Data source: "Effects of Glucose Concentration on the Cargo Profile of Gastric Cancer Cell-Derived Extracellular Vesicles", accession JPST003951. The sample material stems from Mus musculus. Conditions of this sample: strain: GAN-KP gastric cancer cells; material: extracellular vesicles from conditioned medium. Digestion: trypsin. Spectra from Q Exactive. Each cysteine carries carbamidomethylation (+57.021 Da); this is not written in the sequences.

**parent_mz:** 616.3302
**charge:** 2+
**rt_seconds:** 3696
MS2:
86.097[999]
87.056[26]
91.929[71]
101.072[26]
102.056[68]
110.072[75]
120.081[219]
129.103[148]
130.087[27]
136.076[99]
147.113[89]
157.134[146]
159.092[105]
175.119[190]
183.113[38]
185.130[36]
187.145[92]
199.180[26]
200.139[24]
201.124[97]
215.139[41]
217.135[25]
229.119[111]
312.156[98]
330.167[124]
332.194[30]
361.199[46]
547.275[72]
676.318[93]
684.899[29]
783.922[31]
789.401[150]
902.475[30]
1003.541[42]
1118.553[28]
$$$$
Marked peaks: 86.097 imm. L/I; 102.056 imm. E; 159.092 imm. W; 175.119 y1; 187.145 int(TL-CO); 201.124 a2; 215.139 int(TL); 229.119 b2; 312.156 b3-H2O; 330.167 b3; 361.199 y2; 547.275 y3; 676.318 y4; 789.401 y5; 902.475 y6; 1003.541 y7; 1118.553 y8
Proposed sequence: LDTLLEWWR, very high
Modifications: none
Calculated mass: 1230.6397 Da
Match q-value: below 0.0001
Protein: Transmembrane protein 168 (Tmem168, Q91VX9)
Protein positions: 522-530
Taxon: Mus musculus
Residues whose order the peaks leave open: none